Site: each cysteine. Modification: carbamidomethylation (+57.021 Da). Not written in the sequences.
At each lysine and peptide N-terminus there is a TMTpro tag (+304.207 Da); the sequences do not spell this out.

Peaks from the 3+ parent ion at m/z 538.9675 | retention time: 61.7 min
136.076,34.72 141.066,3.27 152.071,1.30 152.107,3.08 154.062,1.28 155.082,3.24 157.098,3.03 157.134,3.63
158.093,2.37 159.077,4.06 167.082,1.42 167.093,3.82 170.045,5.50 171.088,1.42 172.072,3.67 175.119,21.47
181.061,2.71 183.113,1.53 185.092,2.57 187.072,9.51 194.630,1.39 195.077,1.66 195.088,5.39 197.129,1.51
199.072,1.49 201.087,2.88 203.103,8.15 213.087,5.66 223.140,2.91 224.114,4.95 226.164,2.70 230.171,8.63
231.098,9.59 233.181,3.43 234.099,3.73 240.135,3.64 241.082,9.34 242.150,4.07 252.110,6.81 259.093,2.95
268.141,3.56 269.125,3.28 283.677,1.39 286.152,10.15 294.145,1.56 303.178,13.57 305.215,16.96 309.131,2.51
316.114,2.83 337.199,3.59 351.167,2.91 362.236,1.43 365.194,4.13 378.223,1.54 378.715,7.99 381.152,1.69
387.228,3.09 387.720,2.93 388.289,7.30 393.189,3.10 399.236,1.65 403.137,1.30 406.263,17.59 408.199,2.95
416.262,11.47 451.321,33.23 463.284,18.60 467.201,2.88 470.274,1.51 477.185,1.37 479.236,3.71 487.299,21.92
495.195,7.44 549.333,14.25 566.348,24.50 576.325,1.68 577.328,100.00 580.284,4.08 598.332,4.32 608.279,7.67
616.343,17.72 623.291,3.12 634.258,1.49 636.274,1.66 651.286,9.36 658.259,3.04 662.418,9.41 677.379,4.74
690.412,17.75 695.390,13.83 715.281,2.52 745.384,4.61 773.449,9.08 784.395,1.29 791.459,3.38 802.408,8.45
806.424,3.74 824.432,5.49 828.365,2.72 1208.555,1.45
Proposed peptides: {"TGNLTEEDK": "99%"}
Calculated monoisotopic mass: 1613.8758 Da | Precursor error: +3.0 ppm | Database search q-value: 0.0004 | Protein match: Plastin-3 (Pls3, Q63598) | Species: Rattus norvegicus | Neutral mass: 1613.881 Da | Stretches of unproven order: none
Marked peaks:
m/z 226.164: y1²⁺
m/z 283.677: y2²⁺
m/z 305.215: cleaved tag
m/z 406.263: b1
m/z 451.321: y1
m/z 463.284: b2
m/z 549.333: a3
m/z 566.348: y2
m/z 577.328: b3
m/z 662.418: a4
m/z 677.379: y3-H2O
m/z 690.412: b4
m/z 695.390: y3
m/z 773.449: b5-H2O
m/z 791.459: b5
m/z 806.424: y4-H2O
m/z 824.432: y4

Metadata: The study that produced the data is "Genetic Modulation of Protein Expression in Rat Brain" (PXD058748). Sample origin: Rattus norvegicus. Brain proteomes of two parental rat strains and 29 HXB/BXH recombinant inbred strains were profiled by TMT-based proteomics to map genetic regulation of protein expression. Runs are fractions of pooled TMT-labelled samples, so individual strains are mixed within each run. Recorded for this sample: material: whole brain. Digestion of the proteins employed trypsin. The instrument in this experiment was Orbitrap Fusion; ions were fragmented by HCD.